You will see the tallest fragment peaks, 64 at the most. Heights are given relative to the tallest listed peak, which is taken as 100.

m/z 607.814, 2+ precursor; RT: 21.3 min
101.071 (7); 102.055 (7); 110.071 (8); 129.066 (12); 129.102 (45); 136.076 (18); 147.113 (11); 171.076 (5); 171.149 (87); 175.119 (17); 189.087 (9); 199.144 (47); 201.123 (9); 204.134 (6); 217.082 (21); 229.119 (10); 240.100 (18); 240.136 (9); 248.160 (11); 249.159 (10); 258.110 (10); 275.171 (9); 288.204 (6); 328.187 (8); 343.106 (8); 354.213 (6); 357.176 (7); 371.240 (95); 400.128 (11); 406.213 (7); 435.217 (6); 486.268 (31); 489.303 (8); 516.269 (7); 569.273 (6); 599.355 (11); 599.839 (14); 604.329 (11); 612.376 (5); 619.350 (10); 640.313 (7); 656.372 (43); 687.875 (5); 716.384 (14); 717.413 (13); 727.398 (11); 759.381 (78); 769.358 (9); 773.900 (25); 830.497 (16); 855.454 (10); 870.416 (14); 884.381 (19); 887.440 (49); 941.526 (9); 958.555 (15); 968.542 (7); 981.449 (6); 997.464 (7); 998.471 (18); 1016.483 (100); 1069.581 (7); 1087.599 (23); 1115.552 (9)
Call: VVEQCGLDPVR, confident
Modified residues: none
Molecular formula: C51H87N15O17S
Backbone bonds with an ion: 9 of 10
Protein match: ABC transporter related (Amuc_0003, B2UL61)
Position in protein: 116-126
Protein's organism: Akkermansia muciniphila
Measured neutral mass: 1213.613 Da
Peak assignments:
101.071: imm(Q)
102.055: imm(E)
171.149: a2
175.119: y1
199.144: b2
201.123: internal VE-CO
229.119: internal VE
240.100: internal EQ-H2O
258.110: internal EQ
328.187: b3
354.213: y3-NH3
357.176: internal VEQ
371.240: y3
435.217: y8-H2O²⁺
486.268: y4
599.355: y5
656.372: y6
759.381: y7
870.416: y8-NH3
887.440: y8
998.471: y9-H2O
1016.483: y9
1115.552: y10
Likely co-fragmented peptide: KEQLIDQLTK (2+), giving y1 147.113, y2 248.160, y4 489.303, y5 604.329, y6 717.413, b6 727.398, y7 830.497, b7 855.454, y8 958.555, b8 968.542, y9 1087.599

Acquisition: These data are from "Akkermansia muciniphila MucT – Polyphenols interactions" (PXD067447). Taxonomy: Akkermansia muciniphila ATCC BAA-835. Sample details: strain: MucT (ATCC BAA-835); material: cells; medium: basal medium; treatment: vehicle control; time: 21 h. Digestion: trypsin. Fragmentation by HCD; spectra measured on Orbitrap Exploris 480.